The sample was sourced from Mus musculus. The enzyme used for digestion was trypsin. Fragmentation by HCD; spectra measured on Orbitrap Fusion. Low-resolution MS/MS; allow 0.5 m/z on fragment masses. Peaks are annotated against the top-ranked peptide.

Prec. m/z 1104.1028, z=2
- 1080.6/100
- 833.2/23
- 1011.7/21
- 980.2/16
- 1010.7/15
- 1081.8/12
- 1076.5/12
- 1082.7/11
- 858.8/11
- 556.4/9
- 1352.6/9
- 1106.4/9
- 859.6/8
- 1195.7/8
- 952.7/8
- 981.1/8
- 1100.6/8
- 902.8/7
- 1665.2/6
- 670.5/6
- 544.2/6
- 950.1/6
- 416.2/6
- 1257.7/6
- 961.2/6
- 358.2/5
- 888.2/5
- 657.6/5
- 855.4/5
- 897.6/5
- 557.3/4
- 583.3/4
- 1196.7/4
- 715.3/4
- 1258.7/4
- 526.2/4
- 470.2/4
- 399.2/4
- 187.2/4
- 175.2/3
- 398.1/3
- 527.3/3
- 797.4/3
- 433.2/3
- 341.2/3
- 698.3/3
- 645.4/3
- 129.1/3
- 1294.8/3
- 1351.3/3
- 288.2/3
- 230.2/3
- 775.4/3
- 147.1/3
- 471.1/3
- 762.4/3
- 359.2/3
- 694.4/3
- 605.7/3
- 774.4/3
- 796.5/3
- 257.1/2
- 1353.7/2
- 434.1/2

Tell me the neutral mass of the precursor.
Applying (m/z − 1.00728) × 2 yields 2206.191 Da.

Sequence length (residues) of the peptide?
21 amino acid residues.

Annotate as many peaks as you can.
147.1,y1 +K
556.4,y5
657.6,y6 +T
1010.7,y9 +PQK
187.2,b2 +SV
288.2,b3 +T
416.2,b4 +Q
544.2,b5 +Q
698.3,b7 +PG
1294.8,b13
129.1,y1-H2O
398.1,b4-H2O
399.2,b4-NH3
526.2,b5-H2O
670.5,a7
557.3,y5 iso1

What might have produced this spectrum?
1) SVTQQPGSEVIAPQKTPAQLK | 0.99

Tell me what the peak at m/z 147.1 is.
The signal at m/z 147.1 corresponds to y1, namely the last residue (K), charge 1+.

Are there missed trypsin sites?
The sequence shows 1: after K15.

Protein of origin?
Valine--tRNA ligase (Vars1, Q9Z1Q9), residues 215 to 235.